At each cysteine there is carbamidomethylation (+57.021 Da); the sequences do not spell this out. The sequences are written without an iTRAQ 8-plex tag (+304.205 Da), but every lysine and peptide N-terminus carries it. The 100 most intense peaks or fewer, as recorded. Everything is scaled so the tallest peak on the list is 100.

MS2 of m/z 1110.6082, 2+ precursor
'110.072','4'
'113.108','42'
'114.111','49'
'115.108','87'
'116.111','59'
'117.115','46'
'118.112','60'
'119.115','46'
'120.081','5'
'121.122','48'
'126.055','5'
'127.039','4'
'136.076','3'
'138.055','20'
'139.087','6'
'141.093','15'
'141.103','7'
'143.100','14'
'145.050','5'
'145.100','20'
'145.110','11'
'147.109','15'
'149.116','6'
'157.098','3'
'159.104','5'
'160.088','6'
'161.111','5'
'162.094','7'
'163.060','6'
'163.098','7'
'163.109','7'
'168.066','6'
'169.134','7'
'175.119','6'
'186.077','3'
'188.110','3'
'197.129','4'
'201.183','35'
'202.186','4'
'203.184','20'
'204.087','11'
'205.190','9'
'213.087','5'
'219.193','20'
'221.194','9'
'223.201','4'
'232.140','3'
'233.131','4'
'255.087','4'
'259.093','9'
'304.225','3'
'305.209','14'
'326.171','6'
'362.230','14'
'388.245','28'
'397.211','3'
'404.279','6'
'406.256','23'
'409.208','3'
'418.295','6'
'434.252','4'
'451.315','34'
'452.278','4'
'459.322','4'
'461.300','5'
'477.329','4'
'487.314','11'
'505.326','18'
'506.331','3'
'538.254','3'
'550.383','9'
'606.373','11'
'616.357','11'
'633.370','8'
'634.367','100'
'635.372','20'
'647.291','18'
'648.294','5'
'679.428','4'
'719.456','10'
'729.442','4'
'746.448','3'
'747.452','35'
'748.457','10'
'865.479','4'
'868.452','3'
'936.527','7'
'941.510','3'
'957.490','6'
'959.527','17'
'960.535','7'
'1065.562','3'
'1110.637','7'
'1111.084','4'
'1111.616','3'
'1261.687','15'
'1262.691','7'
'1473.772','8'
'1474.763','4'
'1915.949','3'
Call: TVEIPDPVEAGEEVK
Posterior probability: 0.99
Other contenders: none in contention
Monoisotopic mass: 2219.2147 Da
Mass error: -5.8 ppm
Explained intensity: 63%
Bonds covered: 11 of 14
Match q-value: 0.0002
Protein: Protein-glutamine gamma-glutamyltransferase 2 (TGM2, P21980)
Species: Homo sapiens
Peak labels:
reporter ion 113.108
reporter ion 114.111
reporter ion 115.108
reporter ion 116.111
reporter ion 117.115
reporter ion 118.112
reporter ion 119.115
reporter ion 121.122
cleaved tag 305.209
IPD internal 326.171
b1 406.256
PDPV internal 409.208
y1 451.315
a2 477.329
b2-H2O 487.314
b2 505.326
b2 isotope 506.331
y2 550.383
a3 606.373
b3-H2O 616.357
b3 634.367
b3 isotope 635.372
y3 679.428
a4 719.456
b4-H2O 729.442
b4 747.452
b4 isotope 748.457
y5 865.479
y6 936.527
b6-H2O 941.510
b6 959.527
b6 isotope 960.535
y7 1065.562
y9 1261.687
y9 isotope 1262.691
y11 1473.772

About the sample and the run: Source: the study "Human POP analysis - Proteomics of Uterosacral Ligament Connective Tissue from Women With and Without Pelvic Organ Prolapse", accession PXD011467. Sample species: Homo sapiens. Peptides were produced with trypsin as the protease. MS/MS acquired on Q Exactive.